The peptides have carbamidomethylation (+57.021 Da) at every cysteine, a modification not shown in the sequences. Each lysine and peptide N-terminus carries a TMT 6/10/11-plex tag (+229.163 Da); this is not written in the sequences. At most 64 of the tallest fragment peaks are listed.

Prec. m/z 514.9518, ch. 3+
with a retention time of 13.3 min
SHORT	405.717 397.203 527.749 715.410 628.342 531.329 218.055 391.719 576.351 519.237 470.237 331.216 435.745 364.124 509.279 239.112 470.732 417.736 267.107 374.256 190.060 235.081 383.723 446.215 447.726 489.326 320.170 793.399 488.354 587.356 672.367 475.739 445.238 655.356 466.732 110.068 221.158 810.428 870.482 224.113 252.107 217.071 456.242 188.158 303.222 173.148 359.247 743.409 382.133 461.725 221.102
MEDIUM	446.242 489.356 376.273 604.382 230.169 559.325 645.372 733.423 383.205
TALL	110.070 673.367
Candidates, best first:
#1 TDLNHEN[Deamidated]LK (prob. 99%)
Modifications: deamidation on N7 | Elemental formula: C61[13C]8H113N15[15N]2O22 | Monoisotopic mass: 1541.8455 Da | Share of listed intensity explained: 86% | Bonds covered: 8 of 8 | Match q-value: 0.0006 | Neutral mass: 1541.834 Da
Peaks accounted for: imm H at 110.07 | internal NH-CO at 224.11 | tag ion at 230.17 | internal HE-CO at 239.11 | internal NH at 252.11 | internal HE at 267.11 | a1 at 303.22 | b1 at 331.22 | y1-NH3 at 359.25 | internal HEN[Deamidated]-H2O at 364.12 | y1 at 376.27 | internal HEN[Deamidated] at 382.13 | b5-NH3++ at 397.20 | b5++ at 405.72 | y5++ at 435.75 | b2 at 446.24 | b6-NH3++ at 461.73 | b6++ at 470.24 | y2 at 489.36 | parent-NH3+++ at 509.28 | b7-NH3++ at 519.24 | b7++ at 527.75 | a3 at 531.33 | b3 at 559.33 | y3-NH3 at 587.36 | y3 at 604.38 | a4 at 645.37 | b4-H2O at 655.36 | b4 at 673.37 | y4-H2O at 715.41 | y4 at 733.42 | b5-NH3 at 793.40 | b5 at 810.43 | y5 at 870.48

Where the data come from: The peptides result from digestion with trypsin. Fragmentation used: HCD.